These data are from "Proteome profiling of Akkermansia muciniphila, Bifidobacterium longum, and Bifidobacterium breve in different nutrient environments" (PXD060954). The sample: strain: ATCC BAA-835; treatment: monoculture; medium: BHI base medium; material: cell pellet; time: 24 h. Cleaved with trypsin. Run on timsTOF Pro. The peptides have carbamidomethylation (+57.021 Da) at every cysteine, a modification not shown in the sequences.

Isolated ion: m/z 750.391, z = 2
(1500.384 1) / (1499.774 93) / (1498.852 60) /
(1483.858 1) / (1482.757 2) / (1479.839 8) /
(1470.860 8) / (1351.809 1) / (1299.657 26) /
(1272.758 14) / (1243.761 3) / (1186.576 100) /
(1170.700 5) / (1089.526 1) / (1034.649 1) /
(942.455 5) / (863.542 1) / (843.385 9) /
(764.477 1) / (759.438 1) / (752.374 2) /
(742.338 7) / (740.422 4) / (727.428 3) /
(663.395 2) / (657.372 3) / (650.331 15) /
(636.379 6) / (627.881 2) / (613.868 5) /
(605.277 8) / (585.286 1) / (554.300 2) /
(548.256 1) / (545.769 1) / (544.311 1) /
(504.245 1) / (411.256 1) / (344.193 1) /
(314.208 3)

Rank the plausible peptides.
TVIPFVTHGGGGMAR (very high)

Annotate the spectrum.
314.208 is b3, 344.193 is internal PFV, 411.256 is b4, 548.256 is y6, 585.286 is y12-17^2+, 605.277 is y7, 650.331 is y13^2+, 740.422 is b7-18, 742.338 is y8, 843.385 is y9, 942.455 is y10, 1089.526 is y11, 1186.576 is y12, 1299.657 is y13, 1499.774 is precursor

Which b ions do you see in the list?
b3 and b4.